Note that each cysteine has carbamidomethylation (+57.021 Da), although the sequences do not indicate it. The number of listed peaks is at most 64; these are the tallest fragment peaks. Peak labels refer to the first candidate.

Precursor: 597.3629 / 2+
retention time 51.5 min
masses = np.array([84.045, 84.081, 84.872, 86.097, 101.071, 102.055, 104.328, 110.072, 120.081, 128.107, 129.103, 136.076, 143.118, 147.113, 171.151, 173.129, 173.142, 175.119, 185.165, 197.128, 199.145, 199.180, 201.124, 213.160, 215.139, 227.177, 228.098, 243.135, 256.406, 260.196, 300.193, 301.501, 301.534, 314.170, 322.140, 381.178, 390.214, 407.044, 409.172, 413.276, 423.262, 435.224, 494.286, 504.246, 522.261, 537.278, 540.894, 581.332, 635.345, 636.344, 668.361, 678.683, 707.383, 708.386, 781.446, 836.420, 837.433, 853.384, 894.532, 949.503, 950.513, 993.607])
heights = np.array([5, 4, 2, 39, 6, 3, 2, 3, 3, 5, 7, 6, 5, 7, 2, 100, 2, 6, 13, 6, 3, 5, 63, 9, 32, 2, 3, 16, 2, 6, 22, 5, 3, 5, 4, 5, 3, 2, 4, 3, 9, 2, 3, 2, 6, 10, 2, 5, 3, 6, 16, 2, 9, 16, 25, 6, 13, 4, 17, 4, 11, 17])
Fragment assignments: 84.081 imm(K-NH3); 86.097 imm(L/I); 129.103 y1-H2O; 136.076 imm(Y); 147.113 y1; 171.151 internal VV-CO; 173.129 a2; 185.165 internal VL-CO; 199.145 internal VV; 199.180 internal LL-CO; 201.124 b2; 213.160 internal VL; 227.177 internal LL; 260.196 y2; 300.193 b3; 322.140 internal SAY; 409.172 internal SSAY; 413.276 b4; 423.262 y3; 435.224 internal SAYL; 581.332 y5; 668.361 y6; 781.446 y7; 894.532 y8; 993.607 y9
First choice: TVVLLSSAYLK
ID confidence: firm, 99%
Molecular formula: C56H96N12O16
Monoisotopic mass: 1192.7067 Da
Precursor mass error: +3.8 ppm
Cleavages seen: 8 of 10
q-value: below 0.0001
Protein's organism: Streptomyces peucetius
Order not fixed by the main ion series: T1-V2, S7-A8

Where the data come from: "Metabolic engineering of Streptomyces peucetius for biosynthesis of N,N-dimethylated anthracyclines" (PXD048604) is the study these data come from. Taxonomy: Streptomyces peucetius subsp. caesius. The proteins were cleaved with trypsin. Recorded with HCD fragmentation (instrument: Q Exactive HF).